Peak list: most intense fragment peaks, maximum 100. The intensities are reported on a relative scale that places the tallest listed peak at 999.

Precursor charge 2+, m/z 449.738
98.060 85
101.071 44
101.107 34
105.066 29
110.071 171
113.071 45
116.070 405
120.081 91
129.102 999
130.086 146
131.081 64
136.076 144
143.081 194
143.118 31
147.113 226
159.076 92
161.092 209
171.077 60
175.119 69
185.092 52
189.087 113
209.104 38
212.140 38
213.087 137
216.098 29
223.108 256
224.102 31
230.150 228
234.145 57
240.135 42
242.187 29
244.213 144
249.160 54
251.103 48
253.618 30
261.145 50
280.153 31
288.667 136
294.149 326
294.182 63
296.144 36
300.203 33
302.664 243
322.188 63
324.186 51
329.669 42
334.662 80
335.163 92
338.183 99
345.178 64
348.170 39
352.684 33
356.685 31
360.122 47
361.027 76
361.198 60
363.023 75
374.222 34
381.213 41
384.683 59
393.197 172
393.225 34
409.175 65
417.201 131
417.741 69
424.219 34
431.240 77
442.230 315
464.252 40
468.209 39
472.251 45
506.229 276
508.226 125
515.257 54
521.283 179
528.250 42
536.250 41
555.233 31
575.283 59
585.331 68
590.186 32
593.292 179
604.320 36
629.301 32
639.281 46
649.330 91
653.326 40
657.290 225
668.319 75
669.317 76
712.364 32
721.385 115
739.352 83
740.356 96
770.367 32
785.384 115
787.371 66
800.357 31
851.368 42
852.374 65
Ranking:
* LKEM[+15.9949]FSK (prob. 90%)
PTMs: oxidation on M4
Chemical formula: C40H67N9O12S
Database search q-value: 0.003
Protein's organism: Entamoeba histolytica
Peak labels: K immonium = 101.107, F immonium = 120.081, y1-H2O = 129.102, y1-NH3 = 130.086, y1 = 147.113, y2 = 234.145, b2 = 242.187, y6-CH4SO^2 = 361.198, y3 = 381.213, y6-NH3^2 = 384.683, y6^2 = 393.197, p-CH4SO^2 = 417.741, y4-CH4SO = 464.252, y4 = 528.250, y5-CH4SO = 593.292, y5-H2O = 639.281, y5 = 657.290, y6-CH4SO = 721.385, y6 = 785.384
Likely interfering peptide: IAHAQM[+15.9949]AVPDM[+15.9949]K/3 at m/z 448.55, with y2 = 294.149, b3 = 322.188, b4 = 393.225, y3 = 409.175, y4 = 506.229, b5 = 521.283, b6 = 668.319, b7 = 739.352

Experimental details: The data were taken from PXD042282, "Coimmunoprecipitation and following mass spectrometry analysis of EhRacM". Taxonomy: Entamoeba histolytica HM-1:IMSS. Cleavage enzyme: trypsin. The mass spectrometer used for acquisition was Orbitrap Fusion Lumos.